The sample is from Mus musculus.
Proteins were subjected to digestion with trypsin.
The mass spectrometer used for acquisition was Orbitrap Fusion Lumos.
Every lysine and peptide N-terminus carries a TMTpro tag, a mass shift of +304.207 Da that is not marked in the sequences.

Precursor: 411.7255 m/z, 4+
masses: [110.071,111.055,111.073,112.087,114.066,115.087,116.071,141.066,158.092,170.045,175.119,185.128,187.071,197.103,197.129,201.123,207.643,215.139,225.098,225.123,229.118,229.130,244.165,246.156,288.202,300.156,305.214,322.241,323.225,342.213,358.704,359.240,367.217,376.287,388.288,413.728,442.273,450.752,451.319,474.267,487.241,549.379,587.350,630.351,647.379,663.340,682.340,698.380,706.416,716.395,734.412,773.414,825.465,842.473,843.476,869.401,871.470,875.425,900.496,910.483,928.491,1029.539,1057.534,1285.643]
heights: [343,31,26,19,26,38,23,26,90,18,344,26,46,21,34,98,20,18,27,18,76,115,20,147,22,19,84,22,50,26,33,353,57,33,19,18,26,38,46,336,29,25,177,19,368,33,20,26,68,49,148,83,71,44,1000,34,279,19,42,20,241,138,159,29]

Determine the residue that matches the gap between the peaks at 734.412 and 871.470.
The gap is 137.058, which matches histidine (H), residue mass 137.059.

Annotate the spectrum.
175.119	y1
246.156	y2
359.240	y3
474.267	y4
587.350	y5
716.395	y6
358.704	y6^2
773.414	y7
647.379	b3
734.412	b4
871.470	b5
928.491	b6
1057.534	b7
1285.643	b9
158.092	y1-NH3
229.130	y2-NH3
342.213	y3-NH3
698.380	y6-H2O
630.351	b3-NH3
706.416	a4
843.476	a5
900.496	a6
1029.539	a7
185.128	int LA
187.071	int AD
197.103	int SH-CO
201.123	int LD-CO
225.098	int SH
229.118	int LD
300.156	int GEL
110.071	imm. H
112.087	imm. R-NH3
305.214	whole tag

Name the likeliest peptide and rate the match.
RADSHGELDLAR - 0.99

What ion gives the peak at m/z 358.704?
m/z 358.704 corresponds to y6^2, i.e. the last 6 residues (ELDLAR), charge 2+.